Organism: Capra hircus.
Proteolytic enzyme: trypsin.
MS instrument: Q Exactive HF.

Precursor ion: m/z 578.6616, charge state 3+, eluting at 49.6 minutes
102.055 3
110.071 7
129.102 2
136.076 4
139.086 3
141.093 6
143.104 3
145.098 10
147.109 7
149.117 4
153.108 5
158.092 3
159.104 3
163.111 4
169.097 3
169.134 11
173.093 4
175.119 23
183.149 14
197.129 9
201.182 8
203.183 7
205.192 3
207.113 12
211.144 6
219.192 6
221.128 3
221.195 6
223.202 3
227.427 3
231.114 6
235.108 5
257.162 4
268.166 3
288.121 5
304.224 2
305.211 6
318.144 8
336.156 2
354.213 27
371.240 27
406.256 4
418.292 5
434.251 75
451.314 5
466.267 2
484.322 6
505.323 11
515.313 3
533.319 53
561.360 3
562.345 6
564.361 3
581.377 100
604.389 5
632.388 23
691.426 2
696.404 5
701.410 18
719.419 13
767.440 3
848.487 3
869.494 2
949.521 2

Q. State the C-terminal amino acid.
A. The residue is arginine (R).

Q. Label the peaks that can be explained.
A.
175.119	y1 +R
371.240	y3 +PV
484.322	y4 +L
581.377	y5 +P
696.404	y6 +D
767.440	y7 +A
434.251	b1 +[iTRAQ8plex]-E
533.319	b2 +V
632.388	b3 +V
719.419	b4 +S
158.092	y1-NH3
257.162	y2-NH3
354.213	y3-NH3
564.361	y5-NH3
515.313	b2-H2O
701.410	b4-H2O
848.487	b5-H2O
949.521	b6-H2O
406.256	a1
505.323	a2
604.389	a3
691.426	a4
145.098	int(TA-CO)
169.134	int(PV-CO)
173.093	int(TA)
183.149	int(PL-CO)
197.129	int(PV)
207.113	int(SF-CO)
211.144	int(PL)
235.108	int(SF)
288.121	int(TAD)
318.144	int(SFT-H2O)
336.156	int(SFT)
102.055	immonium E
305.211	tag ion

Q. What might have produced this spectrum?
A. [iTRAQ8plex]-EVVSFTADPLPVR
Reliability: secure, 99%
Alternatives: none found

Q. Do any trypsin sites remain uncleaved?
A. No missed cleavages.

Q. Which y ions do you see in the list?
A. y1, y3, y4, y5, y6 and y7.

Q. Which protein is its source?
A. Cytosolic endo-beta-N-acetylglucosaminidase (A0A8C2R2U3), residues 53 to 65 (not unique: other genes encoding it, 2).

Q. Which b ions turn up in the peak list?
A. b1, b2, b3 and b4.